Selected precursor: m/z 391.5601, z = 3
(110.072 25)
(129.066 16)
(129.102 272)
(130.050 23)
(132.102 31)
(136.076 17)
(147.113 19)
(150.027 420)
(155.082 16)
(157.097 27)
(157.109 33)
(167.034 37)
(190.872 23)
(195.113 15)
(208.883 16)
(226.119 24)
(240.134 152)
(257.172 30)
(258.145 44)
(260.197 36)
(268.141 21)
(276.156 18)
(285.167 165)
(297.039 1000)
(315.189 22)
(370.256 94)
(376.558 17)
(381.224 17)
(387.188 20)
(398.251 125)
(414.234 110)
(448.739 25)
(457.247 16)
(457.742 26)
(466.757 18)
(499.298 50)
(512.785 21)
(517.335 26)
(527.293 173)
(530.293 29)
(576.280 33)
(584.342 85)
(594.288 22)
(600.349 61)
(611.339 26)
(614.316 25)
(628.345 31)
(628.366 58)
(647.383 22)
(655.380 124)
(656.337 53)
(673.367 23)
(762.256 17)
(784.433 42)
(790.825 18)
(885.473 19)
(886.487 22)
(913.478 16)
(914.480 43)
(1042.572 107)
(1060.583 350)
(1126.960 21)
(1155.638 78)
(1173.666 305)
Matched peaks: 132.102 -> y1; 257.172 -> a2; 260.197 -> y2; 268.141 -> b2-NH3; 285.167 -> b2; 370.256 -> a3; 381.224 -> b3-NH3; 398.251 -> b3; 499.298 -> a4; 517.335 -> y4; 527.293 -> b4; 628.345 -> a5; 628.366 -> y5-H2O; 656.337 -> b5; 784.433 -> b6; 913.478 -> b7
Peptide matches:
- RQLEEKEKL, 0.99
PTMs: none; Formula: C50H89N15O17; Backbone bonds with an ion: 7 of 8; Protein match: Ribosome-binding protein 1 (RRBP1, Q9P2E9); Residues: 700-708; Protein's organism: Homo sapiens; Order not fixed by the main ion series: R1-Q2

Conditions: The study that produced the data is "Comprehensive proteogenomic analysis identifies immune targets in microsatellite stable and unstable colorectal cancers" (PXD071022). Sample species: Homo sapiens. Sample details: material: primary tumor tissue (colon); clinical group: mucinous adenocarcinoma; extract: HLA class I peptides (W6/32 immunoprecipitation). The workflow contained no protease digestion step. The instrument used was Orbitrap Ascend.